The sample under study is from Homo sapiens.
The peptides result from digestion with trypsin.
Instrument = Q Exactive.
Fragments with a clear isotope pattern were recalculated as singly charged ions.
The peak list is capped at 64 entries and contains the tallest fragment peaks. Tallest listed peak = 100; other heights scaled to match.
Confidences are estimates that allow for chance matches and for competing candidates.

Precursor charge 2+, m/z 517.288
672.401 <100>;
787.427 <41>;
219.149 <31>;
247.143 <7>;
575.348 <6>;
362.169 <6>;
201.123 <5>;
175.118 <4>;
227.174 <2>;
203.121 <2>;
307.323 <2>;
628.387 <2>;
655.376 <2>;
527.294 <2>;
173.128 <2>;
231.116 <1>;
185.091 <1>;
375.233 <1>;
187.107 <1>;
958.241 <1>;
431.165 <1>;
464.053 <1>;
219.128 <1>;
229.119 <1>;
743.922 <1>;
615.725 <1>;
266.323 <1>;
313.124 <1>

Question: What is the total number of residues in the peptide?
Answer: It contains 9 residues.

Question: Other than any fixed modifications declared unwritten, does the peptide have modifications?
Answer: No modifications to list.

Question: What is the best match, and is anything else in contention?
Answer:
- FVDPSLTVR (confidence 99%)

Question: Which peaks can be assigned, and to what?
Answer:
173.128: internal SL-CO
175.118: y1+
185.091: internal PS
201.123: internal SL
219.149: a2+
247.143: b2+
362.169: b3+
375.233: y3+
575.348: y5+
655.376: y6-NH3+
672.401: y6+
787.427: y7+